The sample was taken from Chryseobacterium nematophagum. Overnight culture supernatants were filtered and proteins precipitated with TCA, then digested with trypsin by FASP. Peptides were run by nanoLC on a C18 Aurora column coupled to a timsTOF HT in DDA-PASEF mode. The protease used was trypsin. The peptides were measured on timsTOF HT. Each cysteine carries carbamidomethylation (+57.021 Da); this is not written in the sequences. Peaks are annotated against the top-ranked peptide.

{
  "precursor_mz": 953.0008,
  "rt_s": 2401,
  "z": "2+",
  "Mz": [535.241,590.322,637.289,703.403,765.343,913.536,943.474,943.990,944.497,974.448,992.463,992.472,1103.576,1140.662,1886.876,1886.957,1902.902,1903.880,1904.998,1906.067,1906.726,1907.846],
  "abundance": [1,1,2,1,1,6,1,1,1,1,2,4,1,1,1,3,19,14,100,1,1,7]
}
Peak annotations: 590.322 y5 | 703.403 y6 | 913.536 y8 | 1140.662 y10 | 637.289 b5 | 765.343 b6 | 992.472 b8 | 974.448 b8-H2O | 943.990 precursor-H2O 2+ | 944.497 precursor-NH3 2+ | 1904.998 precursor
Best candidate: YKDETQNIPIIENISK (very likely, 90%)
PTMs: none; Formula: C84H137N21O29; Precursor error: -1.1 ppm; Explained intensity: 70%; Backbone bonds with an ion: 5 of 15; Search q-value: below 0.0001; Protein: Dipeptidyl-peptidase (D1632_14850, A0A3M7L9F0); Residues: 462-477; Observed mass: 1903.987 Da